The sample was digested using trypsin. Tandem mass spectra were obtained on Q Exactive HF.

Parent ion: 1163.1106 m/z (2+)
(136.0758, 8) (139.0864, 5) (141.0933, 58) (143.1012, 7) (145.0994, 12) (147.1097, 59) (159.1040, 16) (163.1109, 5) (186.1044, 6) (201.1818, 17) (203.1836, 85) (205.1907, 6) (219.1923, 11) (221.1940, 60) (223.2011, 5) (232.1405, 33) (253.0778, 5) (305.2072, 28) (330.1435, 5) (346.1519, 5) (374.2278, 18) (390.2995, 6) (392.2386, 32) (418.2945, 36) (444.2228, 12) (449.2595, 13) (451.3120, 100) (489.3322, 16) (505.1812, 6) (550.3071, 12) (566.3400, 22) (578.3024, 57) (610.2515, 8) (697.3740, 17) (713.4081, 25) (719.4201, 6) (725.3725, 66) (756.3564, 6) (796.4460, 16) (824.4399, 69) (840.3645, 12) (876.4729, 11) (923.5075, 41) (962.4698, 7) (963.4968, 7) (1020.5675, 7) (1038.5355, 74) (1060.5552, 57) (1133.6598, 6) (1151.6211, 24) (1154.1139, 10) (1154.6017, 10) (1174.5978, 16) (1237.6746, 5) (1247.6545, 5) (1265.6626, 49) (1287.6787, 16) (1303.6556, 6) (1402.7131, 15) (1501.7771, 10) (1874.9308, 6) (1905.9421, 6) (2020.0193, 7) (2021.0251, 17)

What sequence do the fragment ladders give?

The precursor's neutral mass is 2324.207 Da, given m/z 1163.1106 and charge 2+.

y series from the C-terminal end, starting value H2O + H+ (19.018):
y1 451.3120: +432.2942 = K(+304.21)
y2 566.3400: +115.0280 = D
y3 713.4081: +147.0681 = F
y4 876.4729: +163.0648 = Y
y5 963.4968: +87.0239 = S
y6 1060.5552: +97.0584 = P
y7 1174.5978: +114.0426 = N
y8 1287.6787: +113.0809 = L/I
y9 1402.7131: +115.0344 = D
y10 1501.7771: +99.0640 = V
From the last y ion to the whole peptide (MH+): 823.44 = a stretch that the mass alone does not identify

b series (read from the N-terminus; start 1.007, a proton):
b1 392.2386: +391.2313 = S with the terminal +304.21
b2 449.2595: +57.0209 = G
b3 578.3024: +129.0429 = E
b4 725.3725: +147.0701 = F
b5 824.4399: +99.0674 = V
b6 923.5075: +99.0676 = V
b7 1038.5355: +115.0280 = D
b8 1151.6211: +113.0856 = L/I
b9 1265.6626: +114.0415 = N

We match the spectrum to (+304.21)-SGEFVVDLNPSYFDK(+304.21), calculated mass 2324.215 Da. The mass differences alone cannot distinguish L from I.

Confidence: firm, 99%
Fragment assignments: {"immonium Y": 136.0758, "b_1": 392.2386, "b_2": 449.2595, "y_1": 451.3120, "a_3": 550.3071, "y_2": 566.3400, "b_3": 578.3024, "a_4": 697.3740, "y_3": 713.4081, "b_4": 725.3725, "a_5": 796.4460, "b_5": 824.4399, "y_4": 876.4729, "b_6": 923.5075, "y_5": 963.4968, "b_7": 1038.5355, "y_6": 1060.5552, "b_8": 1151.6211, "precursor-H2O++": 1154.1139, "precursor-NH3++": 1154.6017, "y_7": 1174.5978, "b_9-H2O": 1247.6545, "b_9": 1265.6626, "y_8": 1287.6787, "y_9": 1402.7131, "y_10": 1501.7771}